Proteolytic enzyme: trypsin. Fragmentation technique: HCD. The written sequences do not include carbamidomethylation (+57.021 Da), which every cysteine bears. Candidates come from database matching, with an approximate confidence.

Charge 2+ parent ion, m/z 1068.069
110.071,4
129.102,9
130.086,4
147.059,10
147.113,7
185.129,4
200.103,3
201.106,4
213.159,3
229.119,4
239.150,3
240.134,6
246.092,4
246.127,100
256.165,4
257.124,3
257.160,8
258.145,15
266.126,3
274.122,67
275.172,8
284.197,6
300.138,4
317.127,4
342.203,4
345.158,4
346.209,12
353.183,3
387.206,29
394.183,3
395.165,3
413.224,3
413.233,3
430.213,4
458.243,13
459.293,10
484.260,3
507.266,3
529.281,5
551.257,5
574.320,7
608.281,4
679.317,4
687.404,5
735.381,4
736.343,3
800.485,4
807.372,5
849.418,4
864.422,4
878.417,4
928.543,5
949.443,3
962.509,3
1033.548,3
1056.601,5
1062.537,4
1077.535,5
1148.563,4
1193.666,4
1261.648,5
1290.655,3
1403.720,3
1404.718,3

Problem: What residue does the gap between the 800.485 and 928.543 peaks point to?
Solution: Delta = 128.058; match: glutamine (Q) (residue mass 128.059).

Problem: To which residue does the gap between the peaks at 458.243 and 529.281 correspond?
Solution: The gap is 71.038, which matches alanine (A), residue mass 71.037.

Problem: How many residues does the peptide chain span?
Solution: 20 amino acid residues.

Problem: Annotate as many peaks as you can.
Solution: 147.113 is y1 | 275.172 is y2 | 346.209 is y3 | 459.293 is y4 | 574.320 is y5 | 687.404 is y6 | 800.485 is y7 | 928.543 is y8 | 1056.601 is y9 | 1193.666 is y10 | 274.122 is b2 | 387.206 is b3 | 458.243 is b4 | 529.281 is b5 | 129.102 is y1-H2O | 130.086 is y1-NH3 | 257.160 is y2-H2O | 258.145 is y2-NH3 | 147.059 is a1 | 246.127 is a2 | 185.129 is internal LA | 200.103 is internal AQ | 213.159 is internal VL | 229.119 is internal VE | 256.165 is internal LAA | 257.124 is internal QQ | 266.126 is internal HQ | 284.197 is internal VLA | 342.203 is internal LLD | 394.183 is internal HQQ | 395.165 is internal EHQ | 507.266 is internal HQQL | 110.071 is immonium H

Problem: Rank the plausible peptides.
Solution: (+43.01)-MVLAAAGGVEHQQLLDLAQK
Assignment confidence: 99%

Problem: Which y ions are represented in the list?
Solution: y1, y2, y3, y4, y5, y6, y7, y8, y9 and y10.